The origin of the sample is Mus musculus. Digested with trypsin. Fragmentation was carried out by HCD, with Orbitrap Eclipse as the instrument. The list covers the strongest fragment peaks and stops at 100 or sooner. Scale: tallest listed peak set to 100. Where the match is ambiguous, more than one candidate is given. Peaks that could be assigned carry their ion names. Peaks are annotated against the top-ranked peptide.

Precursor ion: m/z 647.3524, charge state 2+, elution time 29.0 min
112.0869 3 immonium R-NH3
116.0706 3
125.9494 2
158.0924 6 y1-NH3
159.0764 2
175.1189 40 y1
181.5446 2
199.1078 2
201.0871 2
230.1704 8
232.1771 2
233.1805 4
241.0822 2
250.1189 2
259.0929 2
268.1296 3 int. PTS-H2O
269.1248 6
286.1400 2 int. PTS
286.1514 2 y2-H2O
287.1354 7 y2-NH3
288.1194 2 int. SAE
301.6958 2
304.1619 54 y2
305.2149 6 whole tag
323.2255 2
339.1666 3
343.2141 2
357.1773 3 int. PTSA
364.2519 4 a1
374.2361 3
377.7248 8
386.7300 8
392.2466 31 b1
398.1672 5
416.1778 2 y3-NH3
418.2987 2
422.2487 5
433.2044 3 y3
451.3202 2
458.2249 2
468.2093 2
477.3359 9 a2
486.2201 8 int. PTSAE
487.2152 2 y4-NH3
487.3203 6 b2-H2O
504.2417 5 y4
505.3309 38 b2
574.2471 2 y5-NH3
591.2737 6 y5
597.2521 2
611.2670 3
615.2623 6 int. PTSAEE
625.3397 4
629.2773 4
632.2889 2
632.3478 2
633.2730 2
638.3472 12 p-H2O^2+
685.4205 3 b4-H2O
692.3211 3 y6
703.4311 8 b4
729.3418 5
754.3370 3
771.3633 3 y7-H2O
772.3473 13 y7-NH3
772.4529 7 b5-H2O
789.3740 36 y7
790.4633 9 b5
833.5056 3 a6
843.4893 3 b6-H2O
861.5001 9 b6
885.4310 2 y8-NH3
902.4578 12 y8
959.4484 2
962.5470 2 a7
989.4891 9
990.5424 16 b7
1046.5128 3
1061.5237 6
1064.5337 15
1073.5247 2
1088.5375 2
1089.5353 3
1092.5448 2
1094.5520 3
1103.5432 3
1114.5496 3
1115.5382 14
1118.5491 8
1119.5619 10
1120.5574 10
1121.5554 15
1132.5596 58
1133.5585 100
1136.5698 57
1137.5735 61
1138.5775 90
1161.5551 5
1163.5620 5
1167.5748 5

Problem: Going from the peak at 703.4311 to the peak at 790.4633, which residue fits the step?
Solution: Gap 87.0322: serine (S), residue mass 87.0320.

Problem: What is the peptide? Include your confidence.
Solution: [TMTpro]-SLPTSAEER
Estimated confidence: high, 99%
Alternative assignments: none close

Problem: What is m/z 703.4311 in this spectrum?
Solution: At m/z 703.4311 the ion is b4, which denotes the first 4 residues (SLPT), charge 1+.

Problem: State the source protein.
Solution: Protein PRRC2C (Prrc2c, Q3TLH4), residues 878 to 886.